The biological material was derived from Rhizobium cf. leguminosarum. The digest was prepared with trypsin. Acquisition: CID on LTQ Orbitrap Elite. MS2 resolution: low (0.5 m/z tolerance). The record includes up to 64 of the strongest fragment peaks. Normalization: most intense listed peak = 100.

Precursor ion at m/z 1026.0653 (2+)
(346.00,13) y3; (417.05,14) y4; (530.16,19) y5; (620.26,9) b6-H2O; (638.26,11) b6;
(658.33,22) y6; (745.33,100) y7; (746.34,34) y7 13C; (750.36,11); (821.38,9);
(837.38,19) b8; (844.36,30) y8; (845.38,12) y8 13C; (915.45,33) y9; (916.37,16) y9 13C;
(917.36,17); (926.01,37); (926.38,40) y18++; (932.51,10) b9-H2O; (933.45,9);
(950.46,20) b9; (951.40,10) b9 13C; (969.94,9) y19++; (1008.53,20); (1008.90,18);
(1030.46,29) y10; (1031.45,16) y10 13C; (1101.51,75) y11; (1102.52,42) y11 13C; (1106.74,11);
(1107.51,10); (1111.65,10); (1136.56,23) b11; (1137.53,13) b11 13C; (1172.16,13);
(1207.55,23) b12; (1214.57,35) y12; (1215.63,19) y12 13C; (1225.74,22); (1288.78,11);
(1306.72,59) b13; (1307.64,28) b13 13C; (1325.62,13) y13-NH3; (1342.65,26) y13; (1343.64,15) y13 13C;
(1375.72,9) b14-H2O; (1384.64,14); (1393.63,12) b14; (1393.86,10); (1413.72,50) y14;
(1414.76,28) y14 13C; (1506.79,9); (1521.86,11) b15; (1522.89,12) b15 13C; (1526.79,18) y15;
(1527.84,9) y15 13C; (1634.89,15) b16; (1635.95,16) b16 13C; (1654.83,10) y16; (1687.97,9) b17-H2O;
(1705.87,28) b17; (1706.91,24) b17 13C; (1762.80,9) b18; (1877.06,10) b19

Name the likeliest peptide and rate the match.
LSPVQIAQLADAVSQLAGNR
Est. probability: 99%

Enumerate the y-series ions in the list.
y3, y4, y5, y6, y7, y8, y9, y10, y11, y12, y13, y14, y15, y16, y18 and y19.

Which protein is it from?
Filamentous hemagglutinin adherence factor (A4U53_12040, A0A179BYX6, Rhizobium leguminosarum), residues 2143 to 2162 (not unique: other genes encoding it, 22).

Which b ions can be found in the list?
b6, b8, b9, b11, b12, b13, b14, b15, b16, b17, b18 and b19.